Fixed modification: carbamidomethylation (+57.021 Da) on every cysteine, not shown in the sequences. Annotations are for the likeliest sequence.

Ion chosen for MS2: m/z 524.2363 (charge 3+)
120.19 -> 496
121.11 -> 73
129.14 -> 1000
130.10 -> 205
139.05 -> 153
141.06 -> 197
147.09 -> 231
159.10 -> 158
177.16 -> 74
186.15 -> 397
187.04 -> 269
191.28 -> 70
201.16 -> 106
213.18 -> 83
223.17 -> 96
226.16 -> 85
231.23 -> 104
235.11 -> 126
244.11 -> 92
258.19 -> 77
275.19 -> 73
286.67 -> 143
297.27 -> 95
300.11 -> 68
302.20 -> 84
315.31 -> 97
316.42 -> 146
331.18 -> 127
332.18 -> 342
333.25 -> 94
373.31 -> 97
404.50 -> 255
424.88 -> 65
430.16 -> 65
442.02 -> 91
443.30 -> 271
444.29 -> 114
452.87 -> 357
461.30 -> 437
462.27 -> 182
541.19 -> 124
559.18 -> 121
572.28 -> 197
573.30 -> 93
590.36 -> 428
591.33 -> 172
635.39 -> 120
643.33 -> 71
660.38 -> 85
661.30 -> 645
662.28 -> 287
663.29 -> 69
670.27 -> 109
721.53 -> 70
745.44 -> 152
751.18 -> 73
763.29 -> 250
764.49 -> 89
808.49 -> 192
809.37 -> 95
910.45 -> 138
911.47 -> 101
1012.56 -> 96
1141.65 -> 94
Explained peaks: y1 147.09; y2 275.19; y3 461.30; y3^2 231.23; y5 661.30; y5^2 331.18; y6 808.49; y10^2 635.39; b3 302.20; b7 763.29; b8 910.45; y1-H2O 129.14; y2-NH3 258.19; y3-H2O 443.30; y5-H2O 643.33; b5-H2O 559.18; b7-H2O^2 373.31; Imm-F 120.19; Imm-W 159.10; y3 iso1 462.27; y5 iso1 662.28; b7 iso1 764.49; y6 iso1 809.37; b8 iso1 911.47
Match: VDSDCEGFVTWQK
How sure: 90%
Formula: C68H99N17O24S | Precursor error: +6.4 ppm | Matched intensity: 49% | Bonds covered: 6 of 12 | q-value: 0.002 | Taxon: Homo sapiens

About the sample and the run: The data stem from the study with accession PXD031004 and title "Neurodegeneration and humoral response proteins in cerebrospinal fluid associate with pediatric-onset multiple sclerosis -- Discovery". Species sampled: Homo sapiens. Sample details: material: cerebrospinal fluid; time: first demyelinating attack. The enzyme used for digestion was trypsin. Analysis was carried out on Orbitrap Fusion. Expect fragment mass errors of up to 0.5 m/z.